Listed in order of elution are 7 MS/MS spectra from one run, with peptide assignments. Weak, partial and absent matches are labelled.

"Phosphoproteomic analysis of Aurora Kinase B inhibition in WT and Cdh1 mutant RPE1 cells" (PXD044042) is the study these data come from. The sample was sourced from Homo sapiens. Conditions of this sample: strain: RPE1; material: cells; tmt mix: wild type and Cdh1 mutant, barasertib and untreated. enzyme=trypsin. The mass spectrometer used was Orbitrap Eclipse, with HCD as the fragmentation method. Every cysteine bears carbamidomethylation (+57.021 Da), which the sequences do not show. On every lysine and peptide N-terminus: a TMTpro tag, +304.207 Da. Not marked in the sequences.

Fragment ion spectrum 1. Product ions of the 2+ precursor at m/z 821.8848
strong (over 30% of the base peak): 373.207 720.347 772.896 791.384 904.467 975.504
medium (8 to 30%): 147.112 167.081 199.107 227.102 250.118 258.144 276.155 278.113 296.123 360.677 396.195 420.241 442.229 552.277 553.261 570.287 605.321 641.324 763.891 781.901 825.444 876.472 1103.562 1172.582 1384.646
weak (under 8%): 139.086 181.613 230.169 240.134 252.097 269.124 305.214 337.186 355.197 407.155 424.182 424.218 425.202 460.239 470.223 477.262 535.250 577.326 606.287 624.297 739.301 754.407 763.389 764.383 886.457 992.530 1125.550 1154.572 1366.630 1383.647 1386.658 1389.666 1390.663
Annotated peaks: no ion series assigned
Hits: unidentified

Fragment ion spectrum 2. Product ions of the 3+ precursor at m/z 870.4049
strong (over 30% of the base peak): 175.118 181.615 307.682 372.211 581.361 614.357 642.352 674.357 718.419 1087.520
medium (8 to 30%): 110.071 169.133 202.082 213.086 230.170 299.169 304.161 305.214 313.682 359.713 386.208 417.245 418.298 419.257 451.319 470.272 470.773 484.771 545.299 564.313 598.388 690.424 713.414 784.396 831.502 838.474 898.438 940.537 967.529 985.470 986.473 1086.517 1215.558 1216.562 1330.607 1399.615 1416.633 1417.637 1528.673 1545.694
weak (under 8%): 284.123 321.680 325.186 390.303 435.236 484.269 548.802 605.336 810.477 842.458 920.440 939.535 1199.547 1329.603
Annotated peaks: no ion series assigned
Hits: not identified

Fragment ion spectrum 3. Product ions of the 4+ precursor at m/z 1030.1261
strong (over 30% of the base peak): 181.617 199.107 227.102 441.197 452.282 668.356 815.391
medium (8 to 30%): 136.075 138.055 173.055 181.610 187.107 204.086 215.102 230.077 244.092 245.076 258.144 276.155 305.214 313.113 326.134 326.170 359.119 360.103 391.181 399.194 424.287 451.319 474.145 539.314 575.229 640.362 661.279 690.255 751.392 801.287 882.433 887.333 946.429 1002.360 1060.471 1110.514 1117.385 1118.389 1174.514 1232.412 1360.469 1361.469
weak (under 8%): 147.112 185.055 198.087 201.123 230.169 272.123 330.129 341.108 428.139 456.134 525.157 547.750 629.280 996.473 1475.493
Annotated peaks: no ion series assigned
Hits: unassigned

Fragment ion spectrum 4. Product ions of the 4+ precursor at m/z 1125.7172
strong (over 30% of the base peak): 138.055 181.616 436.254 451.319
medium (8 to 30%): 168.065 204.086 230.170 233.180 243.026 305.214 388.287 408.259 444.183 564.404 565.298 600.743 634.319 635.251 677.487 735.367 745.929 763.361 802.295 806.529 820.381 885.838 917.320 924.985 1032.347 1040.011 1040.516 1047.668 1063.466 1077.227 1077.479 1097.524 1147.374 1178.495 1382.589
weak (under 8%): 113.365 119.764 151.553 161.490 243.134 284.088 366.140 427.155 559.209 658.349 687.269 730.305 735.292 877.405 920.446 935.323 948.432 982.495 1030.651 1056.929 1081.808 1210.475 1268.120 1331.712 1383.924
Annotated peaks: no ion series assigned
Hits: unassigned

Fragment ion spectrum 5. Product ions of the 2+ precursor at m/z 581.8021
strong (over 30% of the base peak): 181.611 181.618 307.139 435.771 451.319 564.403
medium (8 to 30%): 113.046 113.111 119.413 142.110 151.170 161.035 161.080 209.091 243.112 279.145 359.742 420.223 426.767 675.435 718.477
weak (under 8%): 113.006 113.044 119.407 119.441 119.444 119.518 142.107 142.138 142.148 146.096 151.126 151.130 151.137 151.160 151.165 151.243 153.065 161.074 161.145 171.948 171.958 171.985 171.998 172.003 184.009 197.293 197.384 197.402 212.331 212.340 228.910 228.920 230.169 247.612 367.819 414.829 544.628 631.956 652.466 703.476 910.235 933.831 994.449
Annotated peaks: no ion series assigned
Hits: unknown

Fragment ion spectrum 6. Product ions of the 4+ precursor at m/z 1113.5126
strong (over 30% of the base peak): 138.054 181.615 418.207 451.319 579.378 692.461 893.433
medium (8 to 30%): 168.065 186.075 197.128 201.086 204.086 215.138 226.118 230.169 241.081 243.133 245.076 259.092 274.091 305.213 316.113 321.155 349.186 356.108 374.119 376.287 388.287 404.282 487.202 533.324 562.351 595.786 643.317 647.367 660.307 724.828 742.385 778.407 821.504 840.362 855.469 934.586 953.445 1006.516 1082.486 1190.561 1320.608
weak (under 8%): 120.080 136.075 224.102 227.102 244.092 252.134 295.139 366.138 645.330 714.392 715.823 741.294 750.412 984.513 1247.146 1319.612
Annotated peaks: no ion series assigned
Hits: unidentified

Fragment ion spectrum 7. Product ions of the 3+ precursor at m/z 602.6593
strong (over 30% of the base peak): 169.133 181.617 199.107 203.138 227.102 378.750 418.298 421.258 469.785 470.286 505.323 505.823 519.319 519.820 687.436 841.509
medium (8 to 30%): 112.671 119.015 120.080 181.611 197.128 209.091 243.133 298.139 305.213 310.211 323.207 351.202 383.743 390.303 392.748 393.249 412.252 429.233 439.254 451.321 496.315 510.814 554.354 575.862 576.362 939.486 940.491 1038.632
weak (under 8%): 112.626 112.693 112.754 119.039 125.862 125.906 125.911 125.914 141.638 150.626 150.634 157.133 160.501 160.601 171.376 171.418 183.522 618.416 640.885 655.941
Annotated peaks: no ion series assigned
Hits: unidentified